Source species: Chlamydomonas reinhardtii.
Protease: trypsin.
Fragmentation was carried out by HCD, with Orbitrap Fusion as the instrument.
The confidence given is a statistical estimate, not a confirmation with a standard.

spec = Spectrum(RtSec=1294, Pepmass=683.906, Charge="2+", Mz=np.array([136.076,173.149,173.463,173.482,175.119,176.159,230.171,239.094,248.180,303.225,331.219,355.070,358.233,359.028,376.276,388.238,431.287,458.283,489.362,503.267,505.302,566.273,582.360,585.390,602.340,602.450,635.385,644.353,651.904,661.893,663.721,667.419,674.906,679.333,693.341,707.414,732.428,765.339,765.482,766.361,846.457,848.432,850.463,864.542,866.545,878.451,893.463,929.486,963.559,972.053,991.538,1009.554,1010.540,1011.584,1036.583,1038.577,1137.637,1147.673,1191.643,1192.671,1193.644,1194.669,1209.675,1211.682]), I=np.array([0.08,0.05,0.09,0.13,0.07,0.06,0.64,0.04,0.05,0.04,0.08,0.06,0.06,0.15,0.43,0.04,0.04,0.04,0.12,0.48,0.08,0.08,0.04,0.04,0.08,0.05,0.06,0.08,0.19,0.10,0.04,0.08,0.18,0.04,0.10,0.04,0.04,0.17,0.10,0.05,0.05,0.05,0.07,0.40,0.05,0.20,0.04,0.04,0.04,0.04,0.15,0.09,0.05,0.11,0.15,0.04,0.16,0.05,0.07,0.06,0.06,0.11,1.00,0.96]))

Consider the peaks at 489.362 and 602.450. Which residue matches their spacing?
The match is leucine or isoleucine (L/I): gap 113.088, residue mass 113.084.

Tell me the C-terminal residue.
Lysine, written K.

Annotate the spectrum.
376.276,y1+
489.362,y2+
602.450,y3+
765.482,y4+
864.542,y5+
1036.583,y7+
331.219,b1+
388.238,b2+
503.267,b3+
602.340,b4+
878.451,b6+
991.538,b7+
303.225,a1+
674.906,parent-H2O++
230.171,cleaved tag

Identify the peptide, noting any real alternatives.
[+229.1629]-TGDVM[+31.9898]ILK[+229.1629]
Chance of being right: 90%